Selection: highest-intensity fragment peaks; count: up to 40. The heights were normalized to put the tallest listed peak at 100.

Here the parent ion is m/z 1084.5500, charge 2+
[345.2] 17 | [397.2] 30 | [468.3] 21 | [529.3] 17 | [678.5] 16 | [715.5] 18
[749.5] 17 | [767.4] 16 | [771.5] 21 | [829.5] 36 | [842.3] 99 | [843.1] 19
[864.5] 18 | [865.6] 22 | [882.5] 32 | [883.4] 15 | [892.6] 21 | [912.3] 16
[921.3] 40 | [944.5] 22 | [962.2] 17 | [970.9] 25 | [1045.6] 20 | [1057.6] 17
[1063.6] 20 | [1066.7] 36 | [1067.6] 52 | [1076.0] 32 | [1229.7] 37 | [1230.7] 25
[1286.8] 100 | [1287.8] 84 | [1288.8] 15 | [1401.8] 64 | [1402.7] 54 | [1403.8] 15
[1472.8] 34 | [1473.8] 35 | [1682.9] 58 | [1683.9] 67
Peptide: VEVGTPLADGPSTDNGELALGR
Probability: 0.99
Calculated mass: 2167.0757 Da | Intensity explained: 80% | Cleavages seen: 14 of 21 | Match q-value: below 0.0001 | Protein match: DNA-directed RNA polymerase subunit beta (rpoB, U1GE03) | Protein positions: 682-703 | Taxon: Cutibacterium granulosum | Order taken from the database: V1-E2, P6-L7, P11-S12, G16-E17, L18-A19, L20-R22
Fragment ions:
345.2,y3
468.3,b5-H2O
529.3,y5
678.5,b7-H2O
715.5,y7
749.5,b8-H2O
767.4,b8
829.5,y8
842.3,y17++
864.5,b9-H2O
882.5,b9
883.4,b9 M+1
892.6,y18++
912.3,y19-H2O++
921.3,y19++
944.5,y9
970.9,y20++
1045.6,y10
1076.0,precursor-H2O++
1229.7,y12
1230.7,y12 M+1
1286.8,y13
1287.8,y13 M+1
1401.8,y14
1402.7,y14 M+1
1472.8,y15
1473.8,y15 M+1
1682.9,y17
1683.9,y17 M+1

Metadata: The sample comes from Cutibacterium granulosum DSM 20700. Peptides were generated by digestion with trypsin. The measurements used Orbitrap Fusion Lumos as the mass spectrometer and CID for fragmentation. The fragment scans are low resolution (about ±0.5 m/z).